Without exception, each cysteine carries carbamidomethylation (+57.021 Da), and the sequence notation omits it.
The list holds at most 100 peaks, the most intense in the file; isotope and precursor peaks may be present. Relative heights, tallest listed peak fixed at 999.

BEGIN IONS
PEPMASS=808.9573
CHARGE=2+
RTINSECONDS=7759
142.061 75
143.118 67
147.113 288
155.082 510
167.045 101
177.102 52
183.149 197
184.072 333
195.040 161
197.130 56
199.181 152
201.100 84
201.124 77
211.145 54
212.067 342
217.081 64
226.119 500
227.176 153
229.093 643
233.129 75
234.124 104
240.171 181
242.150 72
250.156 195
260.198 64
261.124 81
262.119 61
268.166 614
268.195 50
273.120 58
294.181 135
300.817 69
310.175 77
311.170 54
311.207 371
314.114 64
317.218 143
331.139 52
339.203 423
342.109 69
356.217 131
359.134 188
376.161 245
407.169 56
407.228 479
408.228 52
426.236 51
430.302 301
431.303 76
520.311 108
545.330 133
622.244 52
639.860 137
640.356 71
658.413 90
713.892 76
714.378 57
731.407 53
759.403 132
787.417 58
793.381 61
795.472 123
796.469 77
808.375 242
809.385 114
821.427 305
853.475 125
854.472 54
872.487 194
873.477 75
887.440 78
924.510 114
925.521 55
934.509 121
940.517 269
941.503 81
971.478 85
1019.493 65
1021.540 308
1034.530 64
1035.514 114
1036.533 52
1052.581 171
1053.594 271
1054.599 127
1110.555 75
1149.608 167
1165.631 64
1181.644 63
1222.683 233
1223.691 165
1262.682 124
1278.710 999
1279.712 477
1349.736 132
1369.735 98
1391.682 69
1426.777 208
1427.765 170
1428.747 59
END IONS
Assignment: GPLAPQISGLYLPYK
Estimated confidence: high, 99%
Alternatives: -
PTMs: none; Formula: C78H121N17O20; Source protein: 5'-nucleotidase (Nt5e, P21588); Position in protein: 150-164; Taxon: Rattus norvegicus; Order not shown by the fragments: G1-P2, G9-Y11
Annotation:
147.113 y1
310.175 y2
407.228 y3
520.311 y4
853.475 y7
940.517 y8
1053.594 y9
1181.644 y10
1278.710 y11
639.860 y11^2
1349.736 y12
155.082 b2
268.166 b3
339.203 b4
250.156 b3-18
240.171 a3
311.207 a4
426.236 internal-PQIS
408.228 y3 isotope
854.472 y7 isotope
1054.599 y9 isotope
1279.712 y11 isotope
Another precursor seems to contribute: NNFSDTGNFGFGIQEHIDLGIK (3+, m/z 808.40): b2 229.093, y2 260.198, y3 317.218, b3 376.161, y4 430.302, y5 545.330, y6 658.413, y7 795.472, y8 924.510, y11 1222.683, y12 1369.735

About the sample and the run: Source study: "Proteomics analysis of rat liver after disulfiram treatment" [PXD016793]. Species: Rattus norvegicus. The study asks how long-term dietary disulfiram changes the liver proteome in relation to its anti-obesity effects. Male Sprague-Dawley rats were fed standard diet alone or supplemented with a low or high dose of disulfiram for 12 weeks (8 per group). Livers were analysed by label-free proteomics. Experimental condition: strain: Sprague-Dawley; material: liver; treatment: none (standard diet alone); dose: 0 mg/kg body weight; medium: standard diet; time: 12 weeks. The enzyme used for digestion was trypsin. Acquisition details: instrument Q Exactive, fragmentation HCD.